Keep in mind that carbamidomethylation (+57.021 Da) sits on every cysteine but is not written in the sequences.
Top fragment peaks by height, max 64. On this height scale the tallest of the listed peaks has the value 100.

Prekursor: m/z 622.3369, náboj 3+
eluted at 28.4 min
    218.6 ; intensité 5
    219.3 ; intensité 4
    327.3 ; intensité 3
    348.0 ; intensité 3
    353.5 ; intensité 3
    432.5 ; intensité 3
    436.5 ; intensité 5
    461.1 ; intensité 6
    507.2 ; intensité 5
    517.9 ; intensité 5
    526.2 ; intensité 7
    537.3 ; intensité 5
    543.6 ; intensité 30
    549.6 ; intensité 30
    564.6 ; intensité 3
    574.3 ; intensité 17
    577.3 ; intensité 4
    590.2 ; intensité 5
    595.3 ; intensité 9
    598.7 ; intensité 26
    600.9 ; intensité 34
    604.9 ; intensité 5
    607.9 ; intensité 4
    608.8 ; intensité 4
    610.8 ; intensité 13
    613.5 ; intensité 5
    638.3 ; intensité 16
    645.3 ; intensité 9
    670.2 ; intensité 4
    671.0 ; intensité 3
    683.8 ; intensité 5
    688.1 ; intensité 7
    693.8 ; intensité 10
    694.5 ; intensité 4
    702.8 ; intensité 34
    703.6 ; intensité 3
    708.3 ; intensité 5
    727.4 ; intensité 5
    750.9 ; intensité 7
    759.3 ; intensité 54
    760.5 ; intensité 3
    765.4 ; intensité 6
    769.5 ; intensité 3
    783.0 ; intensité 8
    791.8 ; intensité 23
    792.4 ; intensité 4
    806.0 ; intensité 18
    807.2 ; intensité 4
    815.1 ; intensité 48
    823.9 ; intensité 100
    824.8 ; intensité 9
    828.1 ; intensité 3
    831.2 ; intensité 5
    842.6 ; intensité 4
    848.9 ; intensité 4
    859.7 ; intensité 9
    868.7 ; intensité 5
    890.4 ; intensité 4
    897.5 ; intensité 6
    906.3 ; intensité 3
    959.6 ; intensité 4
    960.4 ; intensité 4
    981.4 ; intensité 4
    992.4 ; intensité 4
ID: AFEIEKLKNM(ox)ALANEK 0.99
PTMs: oxidation on M10; Calculated monoisotopic mass: 1863.9764 Da; Error: +6.7 ppm; Intensity explained: 58%; Bond coverage: 9 of 15; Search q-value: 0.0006; Protein: Pseudouridine synthase (C8U37_10762, A0A2T5ILJ4); Organism: Trichococcus patagoniensis; Observed mass: 1863.989 Da; Stretches of unproven order: I4-E5, K6-L7, A11-E15
What each peak is:
645.3 → y6
792.4 → y7
906.3 → y8
517.9 → y9++
638.3 → y11++
759.3 → y13++
823.9 → y14++
549.6 → y14+++
897.5 → y15++
598.7 → y15+++
348.0 → b3
590.2 → b5
959.6 → b8
537.3 → b9++
610.8 → b10++
859.7 → b15++
815.1 → y14-H2O++
574.3 → y5 or y10++
693.8 → b12-H2O++ or y12-H2O++
702.8 → y12++ or b12++

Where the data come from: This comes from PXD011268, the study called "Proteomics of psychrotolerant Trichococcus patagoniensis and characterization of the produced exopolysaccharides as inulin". Organism: Trichococcus patagoniensis. Experimental condition: strain: DSM 18806T; material: cells; treatment: growth at 0 °C; extract: French press lysate, in-gel tryptic digest; fraction: gel slice d. Peptides were generated by digestion with trypsin. Instrument: LTQ Orbitrap, CID. The fragment scans are low resolution (about ±0.5 m/z).